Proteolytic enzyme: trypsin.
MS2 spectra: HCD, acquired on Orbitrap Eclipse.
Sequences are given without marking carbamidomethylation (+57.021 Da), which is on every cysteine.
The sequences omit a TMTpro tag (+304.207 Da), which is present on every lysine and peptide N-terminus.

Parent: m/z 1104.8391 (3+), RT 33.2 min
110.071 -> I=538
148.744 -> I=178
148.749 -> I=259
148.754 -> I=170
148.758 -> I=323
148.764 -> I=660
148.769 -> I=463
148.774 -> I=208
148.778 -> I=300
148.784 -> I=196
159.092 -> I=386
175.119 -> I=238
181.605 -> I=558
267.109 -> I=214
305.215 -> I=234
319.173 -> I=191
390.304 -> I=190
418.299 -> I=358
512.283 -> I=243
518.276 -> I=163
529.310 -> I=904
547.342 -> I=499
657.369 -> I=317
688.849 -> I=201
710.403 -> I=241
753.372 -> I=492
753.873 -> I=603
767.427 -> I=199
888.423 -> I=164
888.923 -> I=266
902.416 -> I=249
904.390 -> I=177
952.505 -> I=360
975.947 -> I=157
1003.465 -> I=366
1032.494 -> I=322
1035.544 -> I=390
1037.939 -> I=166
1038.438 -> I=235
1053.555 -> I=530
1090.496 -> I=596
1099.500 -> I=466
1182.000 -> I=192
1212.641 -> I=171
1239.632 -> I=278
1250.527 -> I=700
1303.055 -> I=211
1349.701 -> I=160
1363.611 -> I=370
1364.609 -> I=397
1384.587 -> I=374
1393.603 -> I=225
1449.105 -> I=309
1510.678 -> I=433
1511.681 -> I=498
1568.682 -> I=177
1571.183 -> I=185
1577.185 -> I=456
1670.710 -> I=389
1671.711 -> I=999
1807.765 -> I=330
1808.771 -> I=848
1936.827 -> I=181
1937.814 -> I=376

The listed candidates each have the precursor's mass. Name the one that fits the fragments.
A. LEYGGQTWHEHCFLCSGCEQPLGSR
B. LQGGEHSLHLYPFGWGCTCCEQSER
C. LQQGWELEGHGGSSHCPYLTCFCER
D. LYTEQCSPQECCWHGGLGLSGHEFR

Candidate A: LEYGGQTWHEHCFLCSGCEQPLGSR.

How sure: confident
Identified fragments: 529.310 = y5; 1250.527 = y11; 753.873 = b10(2+) 13C; 1090.496 = y10; 110.071 = imm. H; 1053.555 = b7; 547.342 = b2; 1511.681 = y13 13C; 753.372 = b10(2+); 1510.678 = y13; 1364.609 = y12 13C; 1035.544 = b7-H2O; 1670.710 = y14; 159.092 = imm. W; 1937.814 = y16 13C; 1363.611 = y12; 1003.465 = y9; 952.505 = b6; 418.299 = b1; 1807.765 = y15; 657.369 = y6; 1239.632 = b8; 512.283 = y5-NH3; 710.403 = b3; 175.119 = y1; 305.215 = intact tag; 267.109 = internal-HE; 688.849 = b9(2+); 767.427 = b4; 319.173 = y3; 390.304 = a1; 1936.827 = y16; 904.390 = y15(2+)